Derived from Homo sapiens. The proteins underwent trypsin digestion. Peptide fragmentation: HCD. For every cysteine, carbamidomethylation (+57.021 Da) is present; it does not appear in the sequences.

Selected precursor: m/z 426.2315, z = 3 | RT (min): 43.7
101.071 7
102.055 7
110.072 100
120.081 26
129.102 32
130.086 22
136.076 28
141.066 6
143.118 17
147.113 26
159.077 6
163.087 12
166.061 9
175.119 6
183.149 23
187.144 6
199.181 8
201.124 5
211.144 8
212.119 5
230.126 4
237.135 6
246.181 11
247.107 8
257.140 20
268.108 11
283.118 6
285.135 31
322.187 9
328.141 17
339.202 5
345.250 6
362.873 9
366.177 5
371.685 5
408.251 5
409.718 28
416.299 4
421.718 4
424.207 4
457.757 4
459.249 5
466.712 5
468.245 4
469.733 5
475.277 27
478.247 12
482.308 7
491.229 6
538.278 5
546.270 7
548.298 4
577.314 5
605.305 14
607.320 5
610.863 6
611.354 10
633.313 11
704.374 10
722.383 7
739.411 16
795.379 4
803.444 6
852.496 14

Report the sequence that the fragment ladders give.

The precursor is at m/z 426.2315, its charge is 3+, and its neutral mass is 1275.673 Da.

y series from the C-terminal end, starting value H2O + H+ (19.018):
y1 147.113: +128.095 = K
y2 246.181: +99.068 = V
y3 345.250: +99.069 = V
y4 482.308: +137.058 = H
y5 611.354: +129.046 = E
y6 739.411: +128.057 = Q
y7 852.496: +113.085 = L/I
The last y ion falls 424.18 short of MH+, which corresponds to an unassigned stretch

Take a proton (1.007) as the start and read the b series from the N-terminus:
b? 328.141: +327.134 = an unassigned stretch
b? 538.278: +210.137 = tentatively L/I + P, order unknown
b? 795.379: +257.101 = tentatively A + W, or C(+57.02) + P, or E + Q, order unknown

Between the cleavages of b 328.141 and y 852.496, by the precursor mass: 97.05 = P

Combined: (327.134 Da)PLQEHVVK. These steps give only the mass of each gap. Read L as L or I.

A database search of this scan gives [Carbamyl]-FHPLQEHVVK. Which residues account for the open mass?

[Carbamyl]-FH weighs 327.133, for the gap of 327.134.
Peptide mass: 1275.672 Da (calculated).

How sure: 99%
Interpreted peaks:
147.113 → y(1) +K
246.181 → y(2) +V
345.250 → y(3) +V
482.308 → y(4) +H
611.354 → y(5) +E
739.411 → y(6) +Q
852.496 → y(7) +L
475.277 → y(8)(2+) +P
362.873 → y(9)(3+) +H
328.141 → b(2) +[Carbamyl]-FH
538.278 → b(4) +PL
795.379 → b(6) +QE
129.102 → y(1)-H2O
130.086 → y(1)-NH3
722.383 → y(6)-NH3
163.087 → a(1)
183.149 → internal PL-CO
211.144 → internal PL
237.135 → internal HV
339.202 → internal PLQ
366.177 → internal EHV
468.245 → internal PLQE
605.305 → internal PLQEH
704.374 → internal PLQEHV
101.071 → Q immonium
102.055 → E immonium
110.072 → H immonium
120.081 → F immonium